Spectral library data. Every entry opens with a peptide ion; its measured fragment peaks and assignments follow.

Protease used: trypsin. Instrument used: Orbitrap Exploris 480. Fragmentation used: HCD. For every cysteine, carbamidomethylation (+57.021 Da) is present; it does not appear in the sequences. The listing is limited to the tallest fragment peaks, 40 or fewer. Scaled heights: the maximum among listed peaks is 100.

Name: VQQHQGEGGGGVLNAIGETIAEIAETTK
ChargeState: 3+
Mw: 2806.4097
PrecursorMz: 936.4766
peaks:
  120.081: 19
  129.102: 23  # y1-H2O+
  136.076: 11
  228.134: 21  # b2+
  299.172: 17  # internal LNA
  478.251: 11  # y4+
  518.231: 15  # b11++
  549.289: 16  # y5+
  553.771: 16
  567.767: 22  # b12++
  624.310: 16  # b13++
  681.332: 26  # b14++
  693.812: 19
  694.313: 22
  708.337: 16  # b15-NH3++
  716.850: 100  # b15++
  773.394: 15  # b16++
  791.416: 19  # y7+
  862.451: 48  # y8+
  908.444: 11  # b19-NH3++
  939.502: 13
  939.999: 25
  945.513: 19
  975.532: 30  # y9+
  976.014: 10
  1035.467: 15  # b11+
  1076.584: 27  # y10+
  1077.574: 35
  1120.593: 20
  1121.086: 46
  1134.535: 35  # b12+
  1177.136: 11
  1177.624: 29
  1205.621: 18  # y11+
  1247.618: 17  # b13+
  1262.646: 100  # y12+
  1273.536: 13
  1375.732: 28  # y13+
  1432.688: 13  # b15+
  1560.822: 11  # y15+
Match confidence: 0.99

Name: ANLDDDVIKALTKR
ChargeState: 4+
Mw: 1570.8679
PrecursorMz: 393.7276
peaks:
  102.055: 9
  110.071: 8
  120.081: 100
  129.102: 36
  141.066: 7
  147.112: 8
  166.086: 36
  169.061: 5  # b2-NH3+
  175.119: 7  # y1+
  183.113: 9
  186.087: 8  # b2+
  200.139: 5
  249.124: 5
  328.644: 12
  349.166: 9
  358.743: 5  # y6++
  371.190: 5
  384.721: 10
  390.229: 5
  398.891: 7
  399.226: 7
  415.285: 7  # y7++
  427.255: 7
  464.820: 5  # y8++
  480.786: 4
  509.312: 5
  522.333: 8  # y9++
  524.300: 5
  528.224: 4
  533.318: 5
  579.845: 15  # y10++
  588.382: 8  # y5+
  597.833: 10
  637.357: 22  # y11++
  640.354: 7
  654.381: 5
  654.876: 5
  657.258: 6
  674.291: 7
  716.471: 6  # y6+
Match confidence: 0.90

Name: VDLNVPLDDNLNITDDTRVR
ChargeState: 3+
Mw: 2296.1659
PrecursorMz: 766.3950
peaks:
  120.081: 4
  129.102: 4
  159.091: 5
  165.102: 2
  175.119: 2  # y1+
  185.165: 5
  186.123: 2  # internal NV-CO
  213.159: 2
  214.118: 3  # internal NV
  215.102: 6  # b2+
  228.134: 8  # internal LN
  328.186: 3  # b3+
  343.160: 5  # internal DLN
  414.234: 2  # a4+
  428.213: 2
  442.229: 12  # b4+
  496.276: 3
  503.292: 4
  513.303: 3  # a5+
  531.336: 4  # y4+
  541.297: 7  # b5+
  586.299: 3
  646.362: 3  # y5+
  658.848: 7  # y11++
  716.362: 6  # y12++
  743.382: 3  # y6-H2O+
  773.873: 3  # y13++
  797.916: 2
  830.418: 4  # y14++
  841.421: 3
  848.049: 3
  854.453: 4
  869.943: 3  # y15-H2O++
  870.435: 6  # y15-NH3++
  878.944: 100  # y15++
  887.951: 5
  928.477: 8  # y16++
  985.499: 9  # y17++
  1042.048: 3  # y18++
  1099.556: 2  # y19++
Match confidence: 0.99